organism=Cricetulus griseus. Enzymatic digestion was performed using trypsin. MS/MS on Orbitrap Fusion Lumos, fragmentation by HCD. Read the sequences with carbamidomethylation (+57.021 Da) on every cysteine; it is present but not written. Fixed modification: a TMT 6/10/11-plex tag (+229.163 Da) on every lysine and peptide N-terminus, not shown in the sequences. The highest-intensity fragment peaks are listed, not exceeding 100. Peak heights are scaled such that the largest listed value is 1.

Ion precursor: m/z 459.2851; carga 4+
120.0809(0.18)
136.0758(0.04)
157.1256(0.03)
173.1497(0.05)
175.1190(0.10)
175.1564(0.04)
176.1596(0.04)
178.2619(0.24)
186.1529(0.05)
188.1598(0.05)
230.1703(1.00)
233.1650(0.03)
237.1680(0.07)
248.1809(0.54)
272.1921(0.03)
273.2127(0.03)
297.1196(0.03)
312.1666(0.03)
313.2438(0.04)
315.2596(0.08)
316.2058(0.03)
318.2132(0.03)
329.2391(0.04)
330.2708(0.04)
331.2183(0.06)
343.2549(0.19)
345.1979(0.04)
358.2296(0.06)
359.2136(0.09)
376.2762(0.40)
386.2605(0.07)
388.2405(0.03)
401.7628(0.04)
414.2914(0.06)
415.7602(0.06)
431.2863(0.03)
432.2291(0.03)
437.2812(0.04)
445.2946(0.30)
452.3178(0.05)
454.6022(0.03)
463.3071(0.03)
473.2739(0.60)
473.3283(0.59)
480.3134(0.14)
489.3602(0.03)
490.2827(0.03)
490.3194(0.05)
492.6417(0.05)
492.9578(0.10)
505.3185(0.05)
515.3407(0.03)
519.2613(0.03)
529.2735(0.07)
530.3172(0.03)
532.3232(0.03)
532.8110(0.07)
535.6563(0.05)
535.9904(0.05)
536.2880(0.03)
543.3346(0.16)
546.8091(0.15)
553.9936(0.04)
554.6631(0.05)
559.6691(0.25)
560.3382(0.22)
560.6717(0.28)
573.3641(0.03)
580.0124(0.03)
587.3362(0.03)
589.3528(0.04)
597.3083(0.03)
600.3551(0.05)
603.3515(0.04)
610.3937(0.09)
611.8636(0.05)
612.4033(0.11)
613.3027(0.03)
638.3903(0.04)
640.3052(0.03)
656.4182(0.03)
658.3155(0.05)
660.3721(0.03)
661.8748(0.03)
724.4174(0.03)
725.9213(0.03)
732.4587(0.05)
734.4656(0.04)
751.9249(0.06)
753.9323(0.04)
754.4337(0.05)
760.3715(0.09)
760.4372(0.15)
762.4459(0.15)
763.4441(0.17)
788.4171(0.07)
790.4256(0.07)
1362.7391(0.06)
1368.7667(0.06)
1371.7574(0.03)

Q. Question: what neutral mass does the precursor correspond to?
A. Applying (m/z − 1.00728) × 4 yields 1833.111 Da.

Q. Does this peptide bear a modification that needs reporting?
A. Modifications to report: none.

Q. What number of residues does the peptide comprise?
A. 9 residues in total.

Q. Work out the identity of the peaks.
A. {"cleaved tag": 230.1703, "b4++": 473.2739, "y2": 473.3283, "y1": 376.2762, "y5++": 445.2946, "imm(F)": 120.0809, "b5++": 546.8091, "y3-NH3": 612.4033, "b1": 359.2136, "y2++": 237.1680, "a1": 331.2183, "b3++": 415.7602, "y8+++": 492.6417, "b6++": 603.3515, "b7+++": 454.6022, "internal NKD": 587.3362}

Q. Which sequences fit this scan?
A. {"ENKDFIRPK": "99%"}

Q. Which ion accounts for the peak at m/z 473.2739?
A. That peak, m/z 473.2739, is b4++: the first 4 residues (ENKD), charge 2+.